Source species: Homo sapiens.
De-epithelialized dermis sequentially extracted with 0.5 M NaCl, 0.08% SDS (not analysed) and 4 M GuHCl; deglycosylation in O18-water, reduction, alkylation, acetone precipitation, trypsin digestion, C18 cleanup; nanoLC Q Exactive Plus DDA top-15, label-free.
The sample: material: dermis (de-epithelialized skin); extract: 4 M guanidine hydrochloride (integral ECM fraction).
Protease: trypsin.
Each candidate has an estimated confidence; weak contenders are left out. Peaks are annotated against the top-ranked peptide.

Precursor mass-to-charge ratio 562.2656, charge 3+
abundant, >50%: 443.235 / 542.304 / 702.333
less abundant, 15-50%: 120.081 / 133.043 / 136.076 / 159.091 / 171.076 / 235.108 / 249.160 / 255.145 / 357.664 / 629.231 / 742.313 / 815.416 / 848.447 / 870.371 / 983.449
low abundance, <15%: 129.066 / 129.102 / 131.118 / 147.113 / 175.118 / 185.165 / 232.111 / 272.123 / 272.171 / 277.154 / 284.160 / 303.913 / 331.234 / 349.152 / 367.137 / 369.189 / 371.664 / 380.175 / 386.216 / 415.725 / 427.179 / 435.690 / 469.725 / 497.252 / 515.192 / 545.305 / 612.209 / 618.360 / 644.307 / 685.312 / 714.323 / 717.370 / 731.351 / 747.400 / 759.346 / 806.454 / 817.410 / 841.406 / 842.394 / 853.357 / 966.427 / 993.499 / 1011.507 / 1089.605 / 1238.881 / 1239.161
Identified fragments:
175.118,y1+ +R
272.171,y2+ +P
386.216,y3+ +N
443.235,y4+ +G
542.304,y5+ +V
702.333,y6+ +C[Carbamidomethyl]
815.416,y7+ +L
515.192,b4+
629.231,b5+ +N
742.313,b6+ +L
371.664,b6++
870.371,b7+ +Q
435.690,b7++
983.449,b8+ +L
255.145,y2-NH3+
369.189,y3-NH3+
685.312,y6-NH3+
612.209,b5-NH3+
427.179,b7-NH3++
966.427,b8-NH3+
235.108,a2+
714.323,a6+
367.137,int(DHN)
120.081,immonium F
133.043,immonium C(cam)
Peptide call: DFDHNLQLC[Carbamidomethyl]VGNPR
How sure: very strong
Modified residues: carbamidomethylation on C9 | Molecular formula: C71H109N23O23S | Theoretical neutral mass: 1683.7787 Da | Error: -2.2 ppm | Share of listed intensity explained: 67% | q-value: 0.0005 | Precursor neutral mass: 1683.775 Da | Residues the ladder does not order: D1-H4